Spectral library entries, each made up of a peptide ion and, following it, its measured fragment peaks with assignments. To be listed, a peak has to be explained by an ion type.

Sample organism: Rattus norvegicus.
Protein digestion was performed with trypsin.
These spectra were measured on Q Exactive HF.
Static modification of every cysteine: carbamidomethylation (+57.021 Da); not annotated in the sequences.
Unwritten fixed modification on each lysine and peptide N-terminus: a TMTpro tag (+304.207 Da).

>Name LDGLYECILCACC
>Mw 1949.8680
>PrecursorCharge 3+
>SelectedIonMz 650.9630
703.430 = 100 (b4)
136.076 = 71 (immonium Y)
590.346 = 40 (b3)
179.048 = 36 (y1)
866.495 = 35 (b5)
995.536 = 29 (b6)
675.435 = 24 (a4)
339.079 = 23 (y2)
1155.566 = 17 (b7)
533.325 = 12 (b2)
274.122 = 10 (CI internal)
392.105 = 9 (y3-H2O)
232.075 = 9 (CA internal)
418.298 = 8 (b1)
321.068 = 7 (y2-H2O)
293.113 = 7 (YE internal)
246.127 = 6 (CI-CO internal)
305.214 = 6 (tag ion)
838.499 = 5 (a5)
204.080 = 5 (CA-CO internal)
1127.571 = 4 (a7)
290.079 = 4 (EC internal)
387.206 = 4 (CIL internal)
410.115 = 4 (y3)
570.144 = 4 (y4)
345.159 = 4 (LCA internal)
1268.652 = 3 (b8)
385.153 = 3 (ECI-H2O internal)
967.543 = 3 (a6)
685.420 = 3 (b4-H2O)
453.143 = 3 (YEC internal)
403.164 = 2 (ECI internal)
Posterior probability: 0.99